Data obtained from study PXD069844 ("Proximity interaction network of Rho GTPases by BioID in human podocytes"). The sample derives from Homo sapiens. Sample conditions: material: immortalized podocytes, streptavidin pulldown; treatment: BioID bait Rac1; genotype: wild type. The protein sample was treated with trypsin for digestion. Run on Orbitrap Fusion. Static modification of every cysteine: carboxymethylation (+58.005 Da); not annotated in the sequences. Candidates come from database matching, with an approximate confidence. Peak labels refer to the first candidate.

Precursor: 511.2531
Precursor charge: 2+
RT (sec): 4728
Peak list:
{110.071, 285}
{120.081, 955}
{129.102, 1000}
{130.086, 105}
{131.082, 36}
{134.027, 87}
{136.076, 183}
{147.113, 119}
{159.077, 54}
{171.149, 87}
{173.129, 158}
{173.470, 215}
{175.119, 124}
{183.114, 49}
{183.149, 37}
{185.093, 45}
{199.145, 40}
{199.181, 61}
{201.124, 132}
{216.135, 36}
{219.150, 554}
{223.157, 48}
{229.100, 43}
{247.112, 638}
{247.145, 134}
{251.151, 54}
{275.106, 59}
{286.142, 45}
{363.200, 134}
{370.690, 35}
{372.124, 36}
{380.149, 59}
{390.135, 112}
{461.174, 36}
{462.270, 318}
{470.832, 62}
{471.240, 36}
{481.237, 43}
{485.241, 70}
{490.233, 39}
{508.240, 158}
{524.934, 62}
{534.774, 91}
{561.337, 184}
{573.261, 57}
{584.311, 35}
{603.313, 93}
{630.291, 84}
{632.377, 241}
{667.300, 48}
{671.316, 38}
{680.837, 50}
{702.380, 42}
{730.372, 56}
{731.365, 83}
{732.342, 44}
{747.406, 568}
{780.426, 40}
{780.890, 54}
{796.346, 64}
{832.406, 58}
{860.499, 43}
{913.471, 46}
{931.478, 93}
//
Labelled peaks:
y1 +R: 175.119
y3 +ST: 363.200
y4 +V: 462.270
y5 +V: 561.337
y6 +A: 632.377
y7 +D: 747.406
y8 +L: 860.499
b2 +CL: 275.106
b3 +D: 390.135
b4 +A: 461.174
y7-NH3: 730.372
b3-H2O: 372.124
a1: 134.027
a2: 247.112
int DAV: 286.142
Top candidate: CLDAVVSTR
Confidence: secure, 99%
Modifications: only the fixed ones; Elemental formula: C41H72N12O16S; Matched intensity: 31%; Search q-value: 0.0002; Species: Homo sapiens; Neutral mass: 1020.492 Da; Order not fixed by the main ion series: S7-T8